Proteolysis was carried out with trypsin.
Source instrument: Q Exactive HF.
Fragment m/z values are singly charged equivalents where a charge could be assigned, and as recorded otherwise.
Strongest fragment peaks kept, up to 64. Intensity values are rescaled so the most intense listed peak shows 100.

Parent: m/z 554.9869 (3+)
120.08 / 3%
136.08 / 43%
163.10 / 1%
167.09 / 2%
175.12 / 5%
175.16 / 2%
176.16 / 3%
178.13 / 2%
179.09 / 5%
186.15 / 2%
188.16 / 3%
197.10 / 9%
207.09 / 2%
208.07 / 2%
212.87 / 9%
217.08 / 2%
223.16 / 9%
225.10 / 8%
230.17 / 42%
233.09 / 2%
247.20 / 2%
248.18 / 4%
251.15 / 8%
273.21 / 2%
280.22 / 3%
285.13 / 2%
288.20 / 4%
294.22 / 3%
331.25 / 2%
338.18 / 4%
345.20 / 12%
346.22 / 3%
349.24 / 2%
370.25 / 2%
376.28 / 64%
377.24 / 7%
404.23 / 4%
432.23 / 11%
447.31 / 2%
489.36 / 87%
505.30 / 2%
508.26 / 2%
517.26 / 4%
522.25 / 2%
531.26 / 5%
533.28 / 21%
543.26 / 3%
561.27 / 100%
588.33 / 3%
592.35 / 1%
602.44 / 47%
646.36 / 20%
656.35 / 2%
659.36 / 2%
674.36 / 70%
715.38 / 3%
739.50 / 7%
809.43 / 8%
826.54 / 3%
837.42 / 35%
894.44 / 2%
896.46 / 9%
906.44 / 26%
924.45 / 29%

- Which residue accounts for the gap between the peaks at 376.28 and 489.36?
  The residue mass of leucine or isoleucine (L/I) is 113.08, which matches the gap of 113.08.

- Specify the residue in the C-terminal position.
  K, lysine.

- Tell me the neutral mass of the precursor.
  1661.939 Da = 3 × (m/z − 1.00728).

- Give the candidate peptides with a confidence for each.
  [TMT6plex]-SYSIEDHIIK[TMT6plex] - 99%

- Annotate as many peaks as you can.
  {"136.08": "imm Y", "223.16": "internal-HI-CO", "230.17": "tag ion", "251.15": "internal-HI", "370.25": "y4++", "376.28": "y1", "489.36": "y2", "522.25": "b7-H2O++", "531.26": "b7++", "592.35": "y8++", "602.44": "y3", "739.50": "y4", "809.43": "b5", "896.46": "a6", "906.44": "b6-H2O", "924.45": "b6"}

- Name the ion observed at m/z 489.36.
  m/z 489.36 is labelled y2, which refers to the last 2 residues (IK), charge 1+.

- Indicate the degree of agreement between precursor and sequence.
  The m/z calculates to 554.9871, so the error is -0.3 ppm.

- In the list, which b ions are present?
  b5, b6 and b7.